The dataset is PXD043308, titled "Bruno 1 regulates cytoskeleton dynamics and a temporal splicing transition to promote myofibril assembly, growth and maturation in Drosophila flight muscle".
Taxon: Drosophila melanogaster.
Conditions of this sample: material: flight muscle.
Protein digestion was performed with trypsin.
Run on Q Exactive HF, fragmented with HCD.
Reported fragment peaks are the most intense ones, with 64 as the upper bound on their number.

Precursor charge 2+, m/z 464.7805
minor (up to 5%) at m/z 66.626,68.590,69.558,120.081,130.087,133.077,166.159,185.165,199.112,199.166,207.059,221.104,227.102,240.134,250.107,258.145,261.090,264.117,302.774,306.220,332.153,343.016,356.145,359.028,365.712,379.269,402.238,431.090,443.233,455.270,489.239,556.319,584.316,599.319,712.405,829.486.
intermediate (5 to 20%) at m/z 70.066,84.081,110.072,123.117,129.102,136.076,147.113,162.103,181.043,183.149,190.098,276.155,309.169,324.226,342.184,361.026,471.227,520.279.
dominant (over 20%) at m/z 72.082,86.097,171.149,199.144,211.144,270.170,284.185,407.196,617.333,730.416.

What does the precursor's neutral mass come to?
927.546 Da; that is (m/z − 1.00728) times 2.

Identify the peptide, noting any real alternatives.
1) VVLPLMEK: 99%

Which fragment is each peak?
imm P	70.066
imm V	72.082
imm K-17	84.081
imm L/I	86.097
y1-18	129.102
y1-17	130.087
y1	147.113
a2	171.149
internal LP-28	183.149
b2	199.144
internal LP	211.144
y2-18	258.145
internal ME	261.090
y2	276.155
y5^2+	309.169
internal LPL	324.226
internal PLM	342.184
y6^2+	365.712
y3	407.196
internal LPLM	455.270
internal PLME	471.227
y4	520.279
y5-18	599.319
y5	617.333
y6-18	712.405
y6	730.416
y7	829.486

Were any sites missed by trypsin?
Zero.

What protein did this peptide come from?
Ryanodine receptor (RyR, Q24498), residues 3106 to 3113.